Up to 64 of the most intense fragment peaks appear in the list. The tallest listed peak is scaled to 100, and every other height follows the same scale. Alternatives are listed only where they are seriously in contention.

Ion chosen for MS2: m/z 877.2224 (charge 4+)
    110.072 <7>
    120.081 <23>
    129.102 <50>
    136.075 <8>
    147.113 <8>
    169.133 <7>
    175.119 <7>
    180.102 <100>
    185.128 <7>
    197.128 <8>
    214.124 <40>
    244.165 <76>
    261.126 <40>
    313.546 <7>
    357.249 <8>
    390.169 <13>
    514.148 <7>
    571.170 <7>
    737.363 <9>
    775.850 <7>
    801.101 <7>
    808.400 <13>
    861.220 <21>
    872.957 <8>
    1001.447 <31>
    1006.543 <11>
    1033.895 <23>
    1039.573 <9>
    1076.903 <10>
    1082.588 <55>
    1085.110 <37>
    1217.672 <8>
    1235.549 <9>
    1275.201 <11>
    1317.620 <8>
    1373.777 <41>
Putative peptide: LM[Oxidation]EVNENILHQPSLLQEKPSTEGYIAVVLPK, probability 90%
Calculated monoisotopic mass: 3504.8538 Da
Mass error: +1.9 ppm
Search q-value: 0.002
Protein match: Protein Abitram (Abitram, Q80ZQ9)
Species: Mus musculus
Order not shown by the fragments: L1-M2, N5-L9, H10-Q11, P12-K18, P19-V28
Ion assignments: 110.07 = imm(H), 129.10 = y1-18, 136.08 = imm(Y), 147.11 = y1, 185.13 = internal IA, 197.13 = b2-64, 244.17 = y2, 261.13 = b2, 357.25 = y3, 390.17 = b3, 861.22 = precursor-64^4, 872.96 = precursor-17^4, 1006.54 = y27^3, 1039.57 = y28^3, 1082.59 = y29^3, 1085.11 = y20^2, 1217.67 = y22^2, 1373.78 = y13

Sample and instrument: Sample from Mus musculus. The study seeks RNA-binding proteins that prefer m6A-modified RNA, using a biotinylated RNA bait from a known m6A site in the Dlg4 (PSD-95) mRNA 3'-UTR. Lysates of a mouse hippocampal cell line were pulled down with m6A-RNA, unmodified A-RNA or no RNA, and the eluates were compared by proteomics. Experimental condition: strain: mHippoE-2; material: hippocampal cell line lysate; extract: RNA pulldown, streptavidin-agarose, biotin elution. The digest was prepared with trypsin. The instrument used was Q Exactive HF.